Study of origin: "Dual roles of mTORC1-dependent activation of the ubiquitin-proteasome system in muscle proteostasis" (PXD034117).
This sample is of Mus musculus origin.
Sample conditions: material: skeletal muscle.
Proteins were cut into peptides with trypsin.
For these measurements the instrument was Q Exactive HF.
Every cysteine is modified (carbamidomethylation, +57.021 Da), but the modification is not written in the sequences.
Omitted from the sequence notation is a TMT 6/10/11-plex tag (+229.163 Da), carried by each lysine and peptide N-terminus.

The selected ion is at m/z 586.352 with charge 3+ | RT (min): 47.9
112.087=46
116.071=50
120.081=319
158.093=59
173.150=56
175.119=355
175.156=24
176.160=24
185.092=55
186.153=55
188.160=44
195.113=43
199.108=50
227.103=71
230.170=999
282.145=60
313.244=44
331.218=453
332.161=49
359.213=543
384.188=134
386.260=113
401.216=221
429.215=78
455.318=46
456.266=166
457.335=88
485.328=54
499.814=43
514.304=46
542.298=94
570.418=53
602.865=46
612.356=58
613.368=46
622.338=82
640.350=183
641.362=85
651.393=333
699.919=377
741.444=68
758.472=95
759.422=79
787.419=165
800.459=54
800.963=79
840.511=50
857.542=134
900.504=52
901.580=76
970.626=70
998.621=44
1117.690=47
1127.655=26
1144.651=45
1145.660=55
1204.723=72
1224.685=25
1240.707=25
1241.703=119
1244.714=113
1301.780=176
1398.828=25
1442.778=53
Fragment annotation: [(112.087, "Imm-R-NH3"), (120.081, "Imm-F"), (158.093, "y1-NH3"), (175.119, "y1"), (185.092, "int(PS)"), (195.113, "int(PP)"), (199.108, "int(PE-CO)"), (227.103, "int(PE)"), (230.170, "cleaved tag"), (282.145, "int(PPS)"), (331.218, "a1"), (332.161, "int(PSF)"), (359.213, "b1"), (384.188, "y3-NH3"), (401.216, "y3"), (429.215, "int(PPSF)"), (455.318, "int(KP)"), (456.266, "b2"), (457.335, "int(VK)"), (542.298, "int(PPSFL)"), (570.418, "int(LVK)"), (602.865, "y8 2+"), (612.356, "a4"), (622.338, "b4-H2O"), (640.350, "b4"), (641.362, "int(PPSFLV)"), (651.393, "y9 2+"), (699.919, "y10 2+"), (741.444, "y4-NH3"), (758.472, "y4"), (759.422, "a5"), (787.419, "b5"), (840.511, "y5-NH3"), (857.542, "y5"), (900.504, "b6"), (970.626, "y6"), (1117.690, "y7"), (1204.723, "y8"), (1301.780, "y9"), (1398.828, "y10")]
Leading candidate: EPPSFLVKPER (high, 99%)
Bond coverage: 9 of 10
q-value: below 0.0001
Protein match: Titin (Ttn, A2ASS6)
Residues: 6216-6226
Species: Mus musculus
Neutral mass: 1756.034 Da
Residues the ladder does not order: P9-E10